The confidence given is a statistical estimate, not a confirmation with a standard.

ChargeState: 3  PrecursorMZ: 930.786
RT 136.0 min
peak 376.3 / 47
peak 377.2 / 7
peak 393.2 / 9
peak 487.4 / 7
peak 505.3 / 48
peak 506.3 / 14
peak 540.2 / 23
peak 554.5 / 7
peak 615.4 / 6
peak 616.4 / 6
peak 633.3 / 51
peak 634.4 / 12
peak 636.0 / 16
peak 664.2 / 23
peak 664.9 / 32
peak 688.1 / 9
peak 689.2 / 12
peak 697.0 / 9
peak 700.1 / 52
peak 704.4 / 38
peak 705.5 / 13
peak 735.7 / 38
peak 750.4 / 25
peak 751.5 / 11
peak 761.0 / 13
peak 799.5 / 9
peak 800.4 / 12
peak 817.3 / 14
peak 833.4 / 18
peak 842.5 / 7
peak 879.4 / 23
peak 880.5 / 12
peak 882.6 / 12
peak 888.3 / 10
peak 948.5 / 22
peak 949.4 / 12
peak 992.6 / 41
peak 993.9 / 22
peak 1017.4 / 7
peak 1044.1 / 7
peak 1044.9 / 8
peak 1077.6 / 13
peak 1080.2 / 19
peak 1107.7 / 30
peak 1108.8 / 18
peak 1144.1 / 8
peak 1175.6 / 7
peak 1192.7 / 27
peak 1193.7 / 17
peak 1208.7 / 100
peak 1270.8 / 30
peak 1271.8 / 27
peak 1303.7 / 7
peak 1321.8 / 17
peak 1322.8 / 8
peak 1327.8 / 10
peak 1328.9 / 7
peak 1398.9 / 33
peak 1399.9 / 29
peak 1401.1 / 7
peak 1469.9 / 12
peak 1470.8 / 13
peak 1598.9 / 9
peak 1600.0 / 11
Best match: [+229.1629]-YFPIEIDYGAAEDEDEAQEK[+229.1629]
Assignment confidence: near certain
Modifications: a TMT 6/10/11-plex tag on the N-terminus and a TMT 6/10/11-plex tag on K20 | Chemical formula: C119[13C]8H186N24[15N]2O44 | Theoretical neutral mass: 2789.3325 Da | Cleavages seen: 17 of 19 | Precursor neutral mass: 2789.336 Da | Order not shown by the fragments: P3-I4, D13-E14
Peak annotations: 376.3 y1, 377.2 y1 isotope, 393.2 b1, 487.4 y2-H2O, 505.3 y2, 506.3 y2 isotope, 540.2 b2, 554.5 b7++, 615.4 y3-H2O, 633.3 y3, 634.4 y3 isotope, 636.0 b8++, 697.0 y10++, 700.1 b10++, 704.4 y4, 705.5 y4 isotope, 735.7 b11++, 750.4 b4, 751.5 b4 isotope, 761.0 y12++, 800.4 b12++, 833.4 y5, 842.5 y13++, 879.4 b5, 880.5 b5 isotope, 948.5 y6, 949.4 y6 isotope, 992.6 b6, 1044.1 b16++, 1077.6 y7 or y17++, 1107.7 b7, 1108.8 b7 isotope, 1175.6 y8-NH3, 1192.7 y8, 1193.7 y8 isotope, 1270.8 b8, 1271.8 b8 isotope, 1303.7 y9-H2O, 1321.8 y9, 1322.8 y9 isotope, 1327.8 b9, 1328.9 b9 isotope, 1398.9 b10, 1399.9 b10 isotope, 1469.9 b11, 1470.8 b11 isotope, 1598.9 b12, 1600.0 b12 isotope

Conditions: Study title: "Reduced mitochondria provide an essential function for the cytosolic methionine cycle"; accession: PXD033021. Species of origin: Paratrimastix pyriformis. Conditions of this sample: material: cells; tmt channels: differential centrifugation subcellular fractions (LOPIT). Proteins were subjected to digestion with trypsin. Acquisition details: instrument Orbitrap Fusion, fragmentation CID. Low-resolution MS/MS; allow 0.5 m/z on fragment masses.